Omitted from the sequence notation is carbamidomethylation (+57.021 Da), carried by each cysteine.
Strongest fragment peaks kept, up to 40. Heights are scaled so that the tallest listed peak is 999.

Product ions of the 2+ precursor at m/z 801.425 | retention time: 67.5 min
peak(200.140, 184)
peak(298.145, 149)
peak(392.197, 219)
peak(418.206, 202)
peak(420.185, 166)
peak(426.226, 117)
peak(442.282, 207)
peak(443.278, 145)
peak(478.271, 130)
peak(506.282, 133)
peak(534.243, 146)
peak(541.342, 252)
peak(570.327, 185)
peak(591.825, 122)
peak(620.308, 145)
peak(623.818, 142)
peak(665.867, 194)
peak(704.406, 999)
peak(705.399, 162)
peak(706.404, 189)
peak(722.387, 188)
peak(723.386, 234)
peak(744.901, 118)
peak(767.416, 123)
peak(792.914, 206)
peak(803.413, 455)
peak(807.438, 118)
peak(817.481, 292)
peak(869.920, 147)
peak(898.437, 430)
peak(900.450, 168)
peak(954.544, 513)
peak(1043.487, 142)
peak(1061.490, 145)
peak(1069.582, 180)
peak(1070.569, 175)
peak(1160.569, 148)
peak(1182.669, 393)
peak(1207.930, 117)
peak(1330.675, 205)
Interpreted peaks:
442.282,y4+
541.342,y5+
704.406,y6+
817.481,y7+
954.544,y8+
1069.582,y9+
1182.669,y10+
591.825,y10++
722.387,y12++
420.185,b4+
898.437,b8+
1061.490,b9+
1160.569,b10+
1330.675,b12+
1043.487,b9-H2O+
792.914,prec-NH3++
Best match: SANFLDHLYVGIPR (confidence 0.99)
Modifications: none | Elemental formula: C74H112N20O20 | Matched intensity: 53% | Bonds covered: 9 of 13 | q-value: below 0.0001 | Protein match: T-cell immunomodulatory protein (ITFG1, Q8TB96) | Measured neutral mass: 1600.835 Da | Residues whose order the peaks leave open: S1-A2, N3-F4, G11-I12, P13-R14

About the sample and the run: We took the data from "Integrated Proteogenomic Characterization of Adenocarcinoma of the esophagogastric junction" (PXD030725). The specimen is from Homo sapiens. Conditions of this sample: material: esophagogastric junction tissue. Peptides were produced with trypsin as the protease. MS instrument: autoflex.